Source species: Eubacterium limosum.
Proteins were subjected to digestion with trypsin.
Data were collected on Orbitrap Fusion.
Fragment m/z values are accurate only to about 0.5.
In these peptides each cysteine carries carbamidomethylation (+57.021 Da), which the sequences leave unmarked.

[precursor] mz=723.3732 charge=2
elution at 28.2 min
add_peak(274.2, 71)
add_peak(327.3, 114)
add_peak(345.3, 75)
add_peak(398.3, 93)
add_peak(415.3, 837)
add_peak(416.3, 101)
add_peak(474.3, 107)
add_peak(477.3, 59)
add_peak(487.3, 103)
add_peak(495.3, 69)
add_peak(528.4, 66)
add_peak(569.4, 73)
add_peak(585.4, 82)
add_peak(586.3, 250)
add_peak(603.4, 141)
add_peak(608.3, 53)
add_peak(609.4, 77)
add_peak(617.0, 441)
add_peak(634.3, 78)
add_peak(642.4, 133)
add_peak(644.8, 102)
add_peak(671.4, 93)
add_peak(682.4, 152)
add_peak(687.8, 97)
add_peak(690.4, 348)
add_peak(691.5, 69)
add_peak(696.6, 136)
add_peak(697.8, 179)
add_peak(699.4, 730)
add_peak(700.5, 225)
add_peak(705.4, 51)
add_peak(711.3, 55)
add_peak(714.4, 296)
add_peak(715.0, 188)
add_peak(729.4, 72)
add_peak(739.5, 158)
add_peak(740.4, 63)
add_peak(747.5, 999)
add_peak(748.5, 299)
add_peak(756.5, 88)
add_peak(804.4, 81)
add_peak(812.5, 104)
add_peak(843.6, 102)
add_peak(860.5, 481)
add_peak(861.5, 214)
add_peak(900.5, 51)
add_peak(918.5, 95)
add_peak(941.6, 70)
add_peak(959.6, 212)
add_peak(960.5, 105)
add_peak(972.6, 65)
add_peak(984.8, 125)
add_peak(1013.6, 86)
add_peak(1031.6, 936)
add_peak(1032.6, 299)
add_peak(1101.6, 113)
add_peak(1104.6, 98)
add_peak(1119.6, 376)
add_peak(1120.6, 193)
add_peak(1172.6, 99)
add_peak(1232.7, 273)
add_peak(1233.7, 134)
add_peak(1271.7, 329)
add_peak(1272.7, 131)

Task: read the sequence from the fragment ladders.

The precursor's neutral mass is 1444.732 Da, given m/z 723.3732 and charge 2+.

From a start of water plus a proton (19.018), the y ions read from the C-terminal end:
y2 274.2: +255.2 = a gap that may be R + V (this step gives no order)
y3 345.3: +71.1 = A
y4 474.3: +129.0 = E
y5 603.4: +129.1 = E
y6 690.4: +87.0 = S
y7 747.5: +57.1 = G
y8 860.5: +113.0 = L/I
y9 959.6: +99.1 = V
y10 1119.6: +160.0 = C(+57.02)
y11 1232.7: +113.1 = L/I
Going from the last y ion to the whole peptide (MH+): 213.0 = a gap that may be G + R, or N + V (this step gives no order)

Stepping through the b ions from the N-terminus, beginning from a proton (1.007):
b(n) 327.3: +326.3 = possibly Y + Y
b(n) 487.3: +160.0 = C(+57.02)
b(n) 586.3: +99.0 = V
b(n) 699.4: +113.1 = L/I
b(n) 756.5: +57.1 = G
b(n) 843.6: +87.1 = S
b(n) 972.6: +129.0 = E
b(n) 1101.6: +129.0 = E
b(n) 1172.6: +71.0 = A
b(n) 1271.7: +99.1 = V
MH+ less water exceeds the last b ion by 156.0, corresponding to R

Together the steps give <213.0>LCVLGSEEAVR, with each open stretch written as its mass. L stands for leucine or isoleucine, which have the same mass.

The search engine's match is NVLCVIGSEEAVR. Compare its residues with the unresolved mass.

Gap 213.0 -> NV (213.111)
The peptide's calculated mass is 1444.734 Da.

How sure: secure
Matched peaks:
ion	m/z
y2	274.2
y3	345.3
y4	474.3
y5	603.4
y6	690.4
y7	747.5
y8	860.5
y9	959.6
y10	1119.6
y11	1232.7
y11 2+	617.0
b3	327.3
b4	487.3
b5	586.3
b6	699.4
b7	756.5
b8	843.6
b9	972.6
b10	1101.6
b11	1172.6
b12	1271.7
y5-H2O	585.4
y7-H2O	729.4
y9-H2O	941.6
b5-NH3	569.4
b6-NH3	682.4
b7-NH3	739.5
precursor-H2O 2+	714.4
y6 13C	691.5
b6 13C	700.5
b7-NH3 13C	740.4
y7 13C	748.5
y8 13C	861.5
y9 13C	960.5
y10 13C	1120.6
y11 13C	1233.7
b12 13C	1272.7